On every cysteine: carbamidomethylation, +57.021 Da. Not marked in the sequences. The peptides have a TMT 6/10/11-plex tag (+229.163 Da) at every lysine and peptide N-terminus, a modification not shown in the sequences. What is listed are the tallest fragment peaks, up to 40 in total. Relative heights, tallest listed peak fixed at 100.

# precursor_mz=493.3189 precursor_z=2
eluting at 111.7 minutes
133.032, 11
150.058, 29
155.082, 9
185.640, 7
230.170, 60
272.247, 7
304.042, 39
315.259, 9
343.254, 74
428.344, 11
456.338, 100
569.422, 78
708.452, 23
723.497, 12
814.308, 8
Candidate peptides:
1) LILPGLM	near certain
Share of listed intensity explained: 80%; Backbone bonds with an ion: 5 of 6; Observed mass: 984.623 Da; Stretches of unproven order: P4-G5
Explained peaks: 150.058: y1, 343.254: b1, 456.338: b2, 569.422: b3, 723.497: b5, 315.259: a1, 428.344: a2, 155.082: int PG, 230.170: cleaved tag

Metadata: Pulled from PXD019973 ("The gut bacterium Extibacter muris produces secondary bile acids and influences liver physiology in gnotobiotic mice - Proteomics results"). organism=Mus musculus. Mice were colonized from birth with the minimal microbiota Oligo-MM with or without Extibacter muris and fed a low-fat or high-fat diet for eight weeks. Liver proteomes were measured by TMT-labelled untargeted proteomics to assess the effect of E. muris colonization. The sample: material: liver. The protease used was trypsin. Measured on Q Exactive HF.